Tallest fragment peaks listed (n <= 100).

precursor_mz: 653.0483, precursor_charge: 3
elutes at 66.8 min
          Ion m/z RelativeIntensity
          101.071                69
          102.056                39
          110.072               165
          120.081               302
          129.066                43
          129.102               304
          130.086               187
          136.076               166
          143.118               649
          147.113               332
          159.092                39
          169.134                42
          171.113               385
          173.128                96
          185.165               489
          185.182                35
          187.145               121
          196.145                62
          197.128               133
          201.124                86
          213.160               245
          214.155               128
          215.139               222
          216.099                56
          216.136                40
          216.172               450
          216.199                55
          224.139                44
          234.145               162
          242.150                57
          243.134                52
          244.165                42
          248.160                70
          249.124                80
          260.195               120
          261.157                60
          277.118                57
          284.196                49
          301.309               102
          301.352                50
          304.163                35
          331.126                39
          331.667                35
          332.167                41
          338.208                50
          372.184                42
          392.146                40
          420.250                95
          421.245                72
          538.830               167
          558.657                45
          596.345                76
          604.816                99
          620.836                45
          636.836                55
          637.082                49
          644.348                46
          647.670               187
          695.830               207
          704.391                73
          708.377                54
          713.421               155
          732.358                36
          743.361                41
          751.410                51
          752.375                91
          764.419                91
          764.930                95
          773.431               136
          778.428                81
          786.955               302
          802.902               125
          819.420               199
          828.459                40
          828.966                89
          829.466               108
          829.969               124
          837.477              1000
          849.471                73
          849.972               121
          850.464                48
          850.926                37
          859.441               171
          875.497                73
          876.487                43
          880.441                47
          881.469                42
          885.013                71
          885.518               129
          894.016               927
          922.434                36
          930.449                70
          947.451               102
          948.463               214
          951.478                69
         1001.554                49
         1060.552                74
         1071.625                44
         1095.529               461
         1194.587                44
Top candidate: AVITFNQGLRGGRVVELK [strong]
PTMs: none | Formula: C87H149N27O24 | Calculated mass: 1956.1269 Da | Precursor error: -1.9 ppm | Cleavages seen: 6 of 17 | Protein match: Acetyl-coenzyme A synthetase 2-like, mitochondrial (Acss1, Q99NB1) | Position in protein: 208-225 | Organism: Mus musculus | Measured neutral mass: 1956.123 Da | Stretches of unproven order: A1-V2, N6-E16
Ions assigned:
- 147.113: y1
- 260.195: y2
- 713.421: y13++
- 786.955: y14++
- 837.477: y15++
- 558.657: y15+++
- 894.016: y16++
- 596.345: y16+++
- 171.113: b2
- 284.196: b3
- 849.471: b16++
- 129.102: y1-H2O
- 130.086: y1-NH3
- 778.428: y14-NH3++
- 828.459: y15-H2O++
- 828.966: y15-NH3++
- 885.013: y16-H2O++
- 143.118: a2
- 101.071: immonium Q
- 102.056: immonium E
- 120.081: immonium F
- 829.466: y15-NH3++ M+1
- 829.969: y15-NH3++ M+2
- 849.972: b16++ M+1
- 885.518: y16-H2O++ M+1

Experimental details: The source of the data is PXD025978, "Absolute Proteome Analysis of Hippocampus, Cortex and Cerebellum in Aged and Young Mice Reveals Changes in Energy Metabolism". Organism: Mus musculus. Conditions of this sample: strain: C57BL/10J; extract: SDS lysate, MED FASP LysC and trypsin digest. Enzyme used for proteolysis: trypsin. Spectra from Q Exactive HF, fragmentation method HCD.